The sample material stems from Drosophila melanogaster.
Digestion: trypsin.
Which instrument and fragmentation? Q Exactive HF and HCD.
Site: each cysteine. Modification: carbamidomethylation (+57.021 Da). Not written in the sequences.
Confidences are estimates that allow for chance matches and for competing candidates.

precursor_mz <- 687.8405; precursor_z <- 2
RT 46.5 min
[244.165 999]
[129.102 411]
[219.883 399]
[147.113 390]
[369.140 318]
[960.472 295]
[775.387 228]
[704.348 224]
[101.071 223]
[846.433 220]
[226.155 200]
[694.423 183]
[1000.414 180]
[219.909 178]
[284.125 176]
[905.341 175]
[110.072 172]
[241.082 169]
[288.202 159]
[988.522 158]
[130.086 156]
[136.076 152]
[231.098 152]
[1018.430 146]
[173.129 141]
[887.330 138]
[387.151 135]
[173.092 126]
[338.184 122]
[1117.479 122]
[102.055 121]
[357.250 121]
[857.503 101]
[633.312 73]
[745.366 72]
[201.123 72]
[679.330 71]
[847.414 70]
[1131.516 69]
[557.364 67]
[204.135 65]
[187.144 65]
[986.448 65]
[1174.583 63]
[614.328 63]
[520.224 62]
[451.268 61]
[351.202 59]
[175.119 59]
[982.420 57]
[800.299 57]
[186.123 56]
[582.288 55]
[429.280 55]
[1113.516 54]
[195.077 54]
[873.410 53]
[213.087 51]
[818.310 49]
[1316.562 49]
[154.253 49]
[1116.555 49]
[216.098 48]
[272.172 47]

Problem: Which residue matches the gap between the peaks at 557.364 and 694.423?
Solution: The step is 137.059; histidine (H) has residue mass 137.059 and matches it.

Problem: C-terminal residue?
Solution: Lysine, written K.

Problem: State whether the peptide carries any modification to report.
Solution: No modifications to list.

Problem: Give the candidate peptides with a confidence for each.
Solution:
  EEQMYHSILPK [99%]

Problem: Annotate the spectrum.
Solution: 101.071 -> immonium Q; 102.055 -> a(1); 110.072 -> immonium H; 129.102 -> y(1)-H2O; 130.086 -> y(1)-NH3; 136.076 -> immonium Y; 147.113 -> y(1); 173.129 -> int(SI-CO); 201.123 -> int(SI); 226.155 -> y(2)-H2O; 231.098 -> a(2); 241.082 -> b(2)-H2O; 244.165 -> y(2); 338.184 -> int(HSI); 357.250 -> y(3); 369.140 -> b(3)-H2O; 387.151 -> b(3); 451.268 -> int(HSIL); 557.364 -> y(5); 679.330 -> prec-NH3(2+); 694.423 -> y(6); 800.299 -> b(6)-H2O; 818.310 -> b(6); 887.330 -> b(7)-H2O; 905.341 -> b(7); 988.522 -> y(8); 1000.414 -> b(8)-H2O; 1018.430 -> b(8); 1113.516 -> b(9)-H2O; 1131.516 -> b(9)

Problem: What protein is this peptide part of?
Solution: IP12379p (Q29QT8), residues 104 to 114; it is shared, with other genes numbering 1.

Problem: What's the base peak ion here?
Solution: m/z: 244.165 | Ion: y(2) | Description: the last 2 residues (PK), charge 1+

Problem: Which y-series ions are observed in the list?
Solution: y1, y2, y3, y5, y6 and y8.

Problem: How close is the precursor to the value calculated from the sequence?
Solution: Calculated m/z 687.8397 implies an error of +1.1 ppm.